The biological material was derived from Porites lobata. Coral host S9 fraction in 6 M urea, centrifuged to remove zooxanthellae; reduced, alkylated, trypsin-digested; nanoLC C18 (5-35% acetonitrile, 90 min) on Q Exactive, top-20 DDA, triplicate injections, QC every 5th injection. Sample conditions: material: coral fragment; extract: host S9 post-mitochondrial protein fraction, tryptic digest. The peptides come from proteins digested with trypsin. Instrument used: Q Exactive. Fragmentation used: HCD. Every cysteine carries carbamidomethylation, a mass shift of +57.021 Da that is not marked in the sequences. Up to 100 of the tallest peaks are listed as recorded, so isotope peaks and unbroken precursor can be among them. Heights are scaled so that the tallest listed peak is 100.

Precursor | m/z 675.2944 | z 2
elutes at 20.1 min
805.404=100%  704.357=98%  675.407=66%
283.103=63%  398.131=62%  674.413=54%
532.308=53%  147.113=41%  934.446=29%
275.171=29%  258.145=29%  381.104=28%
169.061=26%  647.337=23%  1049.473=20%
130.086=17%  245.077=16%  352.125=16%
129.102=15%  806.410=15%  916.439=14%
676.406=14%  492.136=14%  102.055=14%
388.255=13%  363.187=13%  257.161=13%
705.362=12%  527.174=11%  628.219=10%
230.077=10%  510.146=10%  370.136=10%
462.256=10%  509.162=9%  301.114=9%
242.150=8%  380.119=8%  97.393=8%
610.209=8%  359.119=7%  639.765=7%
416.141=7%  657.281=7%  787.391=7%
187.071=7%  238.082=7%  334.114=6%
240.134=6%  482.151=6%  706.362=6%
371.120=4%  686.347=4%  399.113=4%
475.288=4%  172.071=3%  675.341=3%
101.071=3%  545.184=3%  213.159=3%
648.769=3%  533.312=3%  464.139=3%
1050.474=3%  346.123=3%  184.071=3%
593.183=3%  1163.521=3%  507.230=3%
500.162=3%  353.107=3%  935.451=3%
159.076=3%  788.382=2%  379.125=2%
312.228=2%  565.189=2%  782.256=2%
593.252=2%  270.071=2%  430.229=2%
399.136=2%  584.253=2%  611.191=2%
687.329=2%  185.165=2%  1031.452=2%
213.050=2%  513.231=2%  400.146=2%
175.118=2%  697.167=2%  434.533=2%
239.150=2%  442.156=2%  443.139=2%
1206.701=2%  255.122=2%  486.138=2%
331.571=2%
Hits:
#1 EGNDETGDGSLQK	near certain
PTMs: none; Molecular formula: C52H84N16O26; Monoisotopic mass: 1348.5743 Da; Mass error: -0.0 ppm; Cleavages seen: 11 of 12; From protein: Asparagine--tRNA ligase, cytoplasmic (PLOB_00018740, A0ABN8NH93); Position in protein: 71-83; Taxon: Porites lobata
What each peak is: 805.40 [y8] | 704.36 [y7] | 283.10 [b3-H2O] | 398.13 [b4-H2O] | 532.31 [y5] | 147.11 [y1] | 934.45 [y9] | 275.17 [y2] | 258.15 [y2-NH3] | 169.06 [b2-H2O] | 647.34 [y6] | 1049.47 [y10] | 130.09 [y1-NH3] | 245.08 [internal DE] | 129.10 [y1-H2O] | 806.41 [y8 M+1] | 916.44 [y9-H2O] | 102.06 [a1] | 388.26 [y3] | 257.16 [y2-H2O] | 705.36 [y7 M+1] | 527.17 [b5-H2O] | 628.22 [b6-H2O] | 230.08 [internal ND] | 301.11 [b3] | 242.15 [internal LQ] | 359.12 [internal NDE] | 416.14 [b4] | 787.39 [y8-H2O] | 187.07 [b2] | 706.36 [y7 M+2] | 686.35 [y7-H2O] | 399.11 [b4-NH3] | 475.29 [y4] | 172.07 [internal GN] | 101.07 [Q immonium] | 545.18 [b5] | 533.31 [y5 M+1] | 1050.47 [y10 M+1] | 346.12 [internal DET] | 1163.52 [y11] | 935.45 [y9 M+1] | 159.08 [a2] | 788.38 [y8-NH3] | 399.14 [b4-H2O M+1] | 687.33 [y7-NH3]